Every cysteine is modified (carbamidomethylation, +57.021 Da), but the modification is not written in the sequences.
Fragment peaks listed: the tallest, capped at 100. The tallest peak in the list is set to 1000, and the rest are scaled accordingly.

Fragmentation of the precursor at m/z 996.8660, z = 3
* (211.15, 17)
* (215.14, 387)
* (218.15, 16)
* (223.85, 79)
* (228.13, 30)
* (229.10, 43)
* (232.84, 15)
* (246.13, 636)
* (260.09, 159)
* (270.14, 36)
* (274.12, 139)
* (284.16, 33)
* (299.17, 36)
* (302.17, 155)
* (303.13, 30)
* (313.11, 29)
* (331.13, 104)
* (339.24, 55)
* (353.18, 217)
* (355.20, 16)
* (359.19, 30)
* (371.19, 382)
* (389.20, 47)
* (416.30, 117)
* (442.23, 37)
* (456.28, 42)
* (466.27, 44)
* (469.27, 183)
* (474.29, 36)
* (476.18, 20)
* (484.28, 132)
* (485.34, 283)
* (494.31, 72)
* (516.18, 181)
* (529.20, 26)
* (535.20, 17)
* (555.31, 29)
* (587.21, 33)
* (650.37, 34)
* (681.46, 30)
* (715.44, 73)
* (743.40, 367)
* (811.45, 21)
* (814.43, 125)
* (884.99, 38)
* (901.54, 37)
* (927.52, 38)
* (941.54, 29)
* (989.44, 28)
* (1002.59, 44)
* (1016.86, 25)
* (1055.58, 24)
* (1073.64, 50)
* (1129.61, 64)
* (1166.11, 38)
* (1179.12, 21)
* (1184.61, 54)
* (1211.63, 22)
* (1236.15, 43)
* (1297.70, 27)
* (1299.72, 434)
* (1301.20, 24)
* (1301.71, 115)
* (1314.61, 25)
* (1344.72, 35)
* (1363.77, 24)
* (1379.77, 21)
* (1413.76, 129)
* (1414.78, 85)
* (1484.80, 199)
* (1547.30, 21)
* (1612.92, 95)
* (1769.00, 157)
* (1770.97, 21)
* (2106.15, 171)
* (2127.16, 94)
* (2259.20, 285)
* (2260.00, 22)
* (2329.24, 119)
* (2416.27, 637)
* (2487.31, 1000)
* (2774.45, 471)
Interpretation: TLSSIASAMNMIGVKANPEATSVALDRLK
Match probability: 0.99
Mods: none
Elemental formula: C127H222N36O42S2
Precursor error: -0.7 ppm
Bonds covered: 19 of 28
Observed mass: 2987.576 Da
Peaks accounted for: y24 at 2487.31, y23 at 2416.27, y27 at 2774.45, y12 at 1299.72, b2 at 215.14, b4-H2O at 371.19, y14 at 1484.80, y17 at 1769.00, b3 at 302.17, b5-H2O at 484.28, y13 at 1413.76, y22 at 2329.24, y3 at 416.30, y15 at 1612.92, y20 at 2127.16, y6 at 715.44, y21++ at 1129.61, y10 at 1073.64, b4 at 389.20, y9 at 1002.59, y17++ at 884.99, y8 at 901.54, y12++ at 650.37, b3-H2O at 284.16, int SSIA at 359.19, b6-H2O at 555.31, y18++ at 941.54, y20-NH3++ at 1055.58

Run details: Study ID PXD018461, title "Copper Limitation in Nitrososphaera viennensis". The sample was prepared from Nitrososphaera viennensis EN76. Experimental condition: strain: EN76; material: cells; treatment: copper limitation (TETA chelator); time: 13 days; extract: TRIzol protein extract. The protease here was trypsin. The peptides were measured on Q Exactive Plus. These are deconvoluted peaks, so an ion of higher charge, the precursor included, can appear at its 1+ m/z.